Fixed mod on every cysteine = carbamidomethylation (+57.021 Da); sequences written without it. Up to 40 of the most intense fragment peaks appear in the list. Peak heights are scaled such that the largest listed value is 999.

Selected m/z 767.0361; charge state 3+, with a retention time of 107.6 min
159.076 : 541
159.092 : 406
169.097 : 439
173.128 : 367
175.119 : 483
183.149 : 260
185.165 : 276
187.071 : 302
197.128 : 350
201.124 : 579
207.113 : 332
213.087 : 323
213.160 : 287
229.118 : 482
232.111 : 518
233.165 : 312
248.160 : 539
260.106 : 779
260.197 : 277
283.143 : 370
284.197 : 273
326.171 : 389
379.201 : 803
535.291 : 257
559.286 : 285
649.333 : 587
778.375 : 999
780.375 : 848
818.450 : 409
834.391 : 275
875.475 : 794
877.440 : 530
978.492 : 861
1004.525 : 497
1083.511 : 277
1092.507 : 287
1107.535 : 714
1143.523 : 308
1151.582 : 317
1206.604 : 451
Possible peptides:
  FSQTLEQVCVETVENGVMTK (high, 99%)
Precursor error: -0.3 ppm | Backbone bonds with an ion: 10 of 19 | Observed mass: 2298.086 Da | Residues whose order the peaks leave open: F1-Q7, V8-C9, G16-V17, T19-K20
Matched peaks: 207.113 [a2] | 248.160 [y2] | 379.201 [y3] | 535.291 [y5] | 559.286 [b5-18] | 649.333 [y6] | 778.375 [y7] | 834.391 [b7] | 877.440 [y8] | 978.492 [y9] | 1107.535 [y10] | 1206.604 [y11]

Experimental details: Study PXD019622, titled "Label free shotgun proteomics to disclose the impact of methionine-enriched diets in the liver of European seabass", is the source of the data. Biological source: Dicentrarchus labrax. Recorded for this sample: material: liver; time: 85 days of feeding. The proteins were cleaved with trypsin. Analysis was carried out on Q Exactive.